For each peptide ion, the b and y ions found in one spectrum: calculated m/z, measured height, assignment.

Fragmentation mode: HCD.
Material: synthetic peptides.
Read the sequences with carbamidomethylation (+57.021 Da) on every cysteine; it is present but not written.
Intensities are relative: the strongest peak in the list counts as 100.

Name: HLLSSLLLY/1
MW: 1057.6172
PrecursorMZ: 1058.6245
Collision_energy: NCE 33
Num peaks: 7
251.1503 99 b2+
364.2343 45 b3+
451.2664 23 b4+
538.2984 36 b5+
651.3824 93 b6+
764.4665 100 b7+
877.5505 40 b8+

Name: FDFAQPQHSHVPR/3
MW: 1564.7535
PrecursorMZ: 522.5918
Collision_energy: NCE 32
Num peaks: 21
175.1190 3 y1+
263.1026 40 b2+
272.1717 21 y2+
298.1692 1 y5++
366.6986 8 y6++
371.2401 7 y3+
410.1711 10 b3+
430.7279 2 y7++
479.2543 100 y8++
481.2082 4 b4+
508.2990 8 y4+
543.2836 4 y9++
578.8021 25 y10++
595.3311 15 y5+
609.2667 1 b5+
652.3364 47 y11++
709.8499 29 y12++
732.3900 17 y6+
860.4485 4 y7+
957.5013 38 y8+
1085.5599 1 y9+

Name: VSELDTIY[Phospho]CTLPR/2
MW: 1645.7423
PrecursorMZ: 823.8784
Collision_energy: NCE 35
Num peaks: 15
175.1190 17 y1+
187.1077 19 b2+
272.1717 86 y2+
316.1503 19 b3+
385.2558 15 y3+
429.2344 4 b4+
445.1855 10 y6++
486.3035 13 y4+
646.3341 31 y5+
889.3638 100 y6+
1002.4478 54 y7+
1103.4955 83 y8+
1218.5225 75 y9+
1331.6066 23 y10+
1547.6812 4 y12+

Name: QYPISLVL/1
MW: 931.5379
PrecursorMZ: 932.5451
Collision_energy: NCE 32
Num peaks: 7
231.1703 29 y2+
292.1292 87 b2+
389.1819 85 b3+
502.2660 18 b4+
589.2980 23 b5+
641.4232 100 y6+
702.3821 37 b6+

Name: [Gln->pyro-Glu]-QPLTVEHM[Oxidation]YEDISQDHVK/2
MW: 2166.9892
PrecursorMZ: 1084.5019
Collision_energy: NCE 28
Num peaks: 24
147.1128 18 y1+
246.1812 18 y2+
383.2401 100 y3+
423.2238 37 b4+
498.2671 26 y4+
522.2922 23 b5+
651.3348 26 b6+
713.3577 49 y6+
759.3381 24 y12++
788.3937 54 b7+
826.4418 61 y7+
935.4291 22 b8+
941.4687 21 y8+
961.9149 54 b16++
980.4595 36 y16++
1011.4491 34 b17++
1070.5112 29 y9+
1098.4924 19 b9+
1233.5746 38 y10+
1342.5620 49 b11+
1380.6100 20 y11+
1455.6461 29 b12+
1517.6689 22 y12+
1785.7635 22 b15+

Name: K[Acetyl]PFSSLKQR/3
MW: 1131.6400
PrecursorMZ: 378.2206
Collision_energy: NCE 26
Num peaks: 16
175.1190 4 y1+
216.1399 2 y3++
268.1656 2 b2+
272.6819 1 y4++
303.1775 10 y2+
316.1979 2 y5++
359.7140 9 y6++
415.2340 4 b3+
431.2725 15 y3+
433.2481 26 y7++
481.7745 100 y8++
544.3566 5 y4+
589.2980 4 b5+
631.3886 8 y5+
718.4206 37 y6+
865.4890 16 y7+

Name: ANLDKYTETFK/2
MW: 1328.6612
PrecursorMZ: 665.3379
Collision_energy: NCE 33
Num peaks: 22
147.1128 43 y1+
186.0873 100 b2+
294.1812 31 y2+
299.1714 13 b3+
395.2289 26 y3+
414.1983 10 b4+
458.7424 8 y7++
516.2559 10 y8++
524.2715 13 y4+
542.2933 4 b5+
572.7979 23 y9++
625.3192 31 y5+
629.8193 19 y10++
705.3566 8 b6+
788.3825 57 y6+
806.4043 4 b7+
916.4775 26 y7+
935.4469 6 b8+
1031.5044 40 y8+
1036.4945 5 b9+
1144.5885 16 y9+
1183.5630 2 b10+

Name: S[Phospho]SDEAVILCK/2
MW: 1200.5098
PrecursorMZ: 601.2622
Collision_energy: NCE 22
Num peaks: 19
147.1128 18 y1+
255.0377 7 b2+
307.1435 40 y2+
370.0646 8 b3+
416.7335 2 y7++
420.2275 65 y3+
474.2469 4 y8++
499.1072 10 b4+
533.3116 100 y4+
570.1443 17 b5+
632.3800 63 y5+
669.2127 12 b6+
703.4171 62 y6+
782.2968 7 b7+
832.4597 73 y7+
895.3809 3 b8+
947.4866 15 y8+
1034.5187 5 y9+
1055.4115 4 b9+

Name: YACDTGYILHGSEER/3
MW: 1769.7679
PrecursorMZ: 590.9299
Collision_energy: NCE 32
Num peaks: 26
175.1190 14 y1+
235.1077 36 b2+
304.1616 27 y2+
357.6619 32 y6++
395.1384 10 b3+
414.2039 13 y7++
433.2041 2 y3+
470.7460 14 y8++
510.1653 2 b4+
520.2361 10 y4+
552.2776 13 y9++
577.2576 92 y5+
580.7884 29 y10++
631.3122 57 y11++
668.2344 6 b6+
688.8257 47 y12++
714.3165 100 y6+
768.8410 78 y13++
804.3596 40 y14++
827.4006 84 y7+
831.2978 2 b7+
940.4847 41 y8+
1103.5480 9 y9+
1160.5695 20 y10+
1261.6172 9 y11+
1376.6440 9 y12+

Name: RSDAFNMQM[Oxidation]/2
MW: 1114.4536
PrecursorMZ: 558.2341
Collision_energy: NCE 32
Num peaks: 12
166.0532 74 y1+
244.1404 2 b2+
294.1118 11 y2+
346.1616 5 b6++
359.1674 22 b3+
411.6818 2 b7++
425.1523 6 y3+
430.2045 27 b4+
577.2729 40 b5+
691.3158 100 b6+
822.3563 35 b7+
950.4149 37 b8+

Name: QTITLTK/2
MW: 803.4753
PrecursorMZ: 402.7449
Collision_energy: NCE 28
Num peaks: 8
147.1128 40 y1+
230.1135 4 b2+
248.1605 69 y2+
288.1918 5 y5++
361.2445 38 y3+
462.2922 100 y4+
575.3763 36 y5+
676.4240 12 y6+

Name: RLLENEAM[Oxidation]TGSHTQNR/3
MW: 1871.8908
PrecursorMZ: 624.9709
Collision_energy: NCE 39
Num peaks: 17
175.1190 45 y1+
270.1924 13 b2+
328.1672 16 y5++
378.2060 10 b6++
383.2765 23 b3+
400.1939 21 y7++
417.2205 27 y3+
450.7177 12 y8++
512.3191 41 b4+
518.2681 68 y4+
626.3621 70 b5+
655.3270 37 y5+
742.3591 35 y6+
755.4046 100 b6+
799.3806 52 y7+
826.4418 70 b7+
900.4282 57 y8+

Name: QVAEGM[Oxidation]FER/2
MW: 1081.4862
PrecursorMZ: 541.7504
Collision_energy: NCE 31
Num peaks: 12
175.1190 20 y1+
228.1343 18 b2+
299.1714 6 b3+
304.1616 8 y2+
328.1471 1 y5++
428.1869 12 y7++
451.2299 22 y3+
598.2654 7 y4+
655.2868 86 y5+
784.3294 35 y6+
855.3665 100 y7+
954.4349 6 y8+